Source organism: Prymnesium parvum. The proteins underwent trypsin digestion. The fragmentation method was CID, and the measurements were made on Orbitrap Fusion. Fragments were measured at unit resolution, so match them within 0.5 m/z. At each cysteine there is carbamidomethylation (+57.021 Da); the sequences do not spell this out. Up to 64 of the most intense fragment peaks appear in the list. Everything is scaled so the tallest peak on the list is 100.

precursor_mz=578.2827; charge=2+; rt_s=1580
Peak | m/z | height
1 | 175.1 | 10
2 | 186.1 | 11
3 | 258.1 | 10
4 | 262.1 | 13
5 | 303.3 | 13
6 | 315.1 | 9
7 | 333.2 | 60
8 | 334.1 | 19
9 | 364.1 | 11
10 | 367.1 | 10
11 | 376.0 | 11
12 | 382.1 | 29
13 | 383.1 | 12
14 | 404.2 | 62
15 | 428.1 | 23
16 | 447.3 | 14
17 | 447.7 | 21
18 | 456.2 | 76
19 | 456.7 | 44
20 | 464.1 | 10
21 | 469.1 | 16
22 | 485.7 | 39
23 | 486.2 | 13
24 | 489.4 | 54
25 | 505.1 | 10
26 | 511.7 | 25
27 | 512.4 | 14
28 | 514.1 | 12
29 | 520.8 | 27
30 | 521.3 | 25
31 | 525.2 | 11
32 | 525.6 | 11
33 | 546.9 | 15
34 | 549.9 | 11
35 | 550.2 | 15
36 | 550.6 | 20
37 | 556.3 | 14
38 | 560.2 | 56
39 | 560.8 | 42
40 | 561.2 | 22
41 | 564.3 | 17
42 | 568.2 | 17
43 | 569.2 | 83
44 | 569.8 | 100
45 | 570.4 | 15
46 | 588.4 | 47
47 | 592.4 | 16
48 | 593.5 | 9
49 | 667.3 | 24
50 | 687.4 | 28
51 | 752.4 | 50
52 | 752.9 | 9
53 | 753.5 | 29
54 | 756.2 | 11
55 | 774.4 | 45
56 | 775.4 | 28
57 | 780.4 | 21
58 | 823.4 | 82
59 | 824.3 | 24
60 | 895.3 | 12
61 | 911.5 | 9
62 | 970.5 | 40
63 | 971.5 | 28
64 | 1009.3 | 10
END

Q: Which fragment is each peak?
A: 262.1 is y2, 364.1 is b3-H2O, 382.1 is b3, 456.2 is y8^2, 469.1 is b4, 489.4 is y4, 520.8 is y9^2, 550.2 is b5-H2O, 568.2 is b5, 569.2 is precursor-H2O^2, 588.4 is y5, 667.3 is b6, 687.4 is y6, 774.4 is y7, 775.4 is y7 isotope, 780.4 is b7, 911.5 is y8

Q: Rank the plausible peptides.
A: DEHSVVLNDK (99%)

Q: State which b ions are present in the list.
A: b3, b4, b5, b6 and b7.

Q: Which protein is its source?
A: Cysteinyl-tRNA ligase anticodon binding domain-containing protein (AB1Y20_005677, A0AB34J786), residues 464 to 473.

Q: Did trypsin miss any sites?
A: None present.